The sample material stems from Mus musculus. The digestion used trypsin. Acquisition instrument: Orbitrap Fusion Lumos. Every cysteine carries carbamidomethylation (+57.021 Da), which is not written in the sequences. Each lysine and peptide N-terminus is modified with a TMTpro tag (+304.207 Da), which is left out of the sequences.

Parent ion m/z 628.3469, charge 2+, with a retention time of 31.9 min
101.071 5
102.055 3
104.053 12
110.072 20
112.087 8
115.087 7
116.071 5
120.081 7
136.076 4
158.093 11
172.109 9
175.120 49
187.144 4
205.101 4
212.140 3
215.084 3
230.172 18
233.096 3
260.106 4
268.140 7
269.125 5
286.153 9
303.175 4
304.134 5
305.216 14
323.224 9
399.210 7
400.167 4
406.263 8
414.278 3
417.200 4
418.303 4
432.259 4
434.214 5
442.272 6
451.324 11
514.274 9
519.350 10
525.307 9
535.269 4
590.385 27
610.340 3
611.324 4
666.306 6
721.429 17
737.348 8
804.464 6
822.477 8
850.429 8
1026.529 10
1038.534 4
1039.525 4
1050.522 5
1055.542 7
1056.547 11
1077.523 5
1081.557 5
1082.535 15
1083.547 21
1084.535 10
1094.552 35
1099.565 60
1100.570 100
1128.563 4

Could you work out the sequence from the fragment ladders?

The precursor is at m/z 628.3469, its charge is 2+, and its neutral mass is 1254.679 Da.

y ladder as read from the C-terminus, with water plus a proton (19.018) as the base:
y1 175.120: +156.102 = R
y2 303.175: +128.055 = Q
y3 434.214: +131.039 = M
y4 535.269: +101.055 = T
y5 666.306: +131.037 = M
y6 737.348: +71.042 = A
y7 850.429: +113.081 = L/I
Going from the last y ion to the whole peptide (MH+): 405.26 = T with the terminal +304.21

The b ladder begins at 1.007 (a proton) and is read from the N-terminus:
b1 406.263: +405.256 = T with the terminal +304.21
b2 519.350: +113.087 = L/I
b3 590.385: +71.035 = A
b4 721.429: +131.044 = M
b5 822.477: +101.048 = T
b7 1081.557: +259.080 = a gap, perhaps C(+57.02) + V, or M + Q
From the last b ion up to MH+ less water: 156.12 = R

The spectrum is assigned to TLAMTMQR, calculated mass 1254.675 Da. The mass differences alone cannot distinguish L from I.

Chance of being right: 0.99
Ion assignments: y1 175.120, y2 303.175, y3 434.214, y4 535.269, y4 2+ 268.140, y5 666.306, y6 737.348, y7 850.429, b1 406.263, b2 519.350, b3 590.385, b4 721.429, b5 822.477, b7 1081.557, y1-NH3 158.093, y2-NH3 286.153, y3-NH3 417.200, b5-H2O 804.464, int AMT 304.134, imm Q 101.071, imm M 104.053, imm R-NH3 112.087, cleaved tag 305.216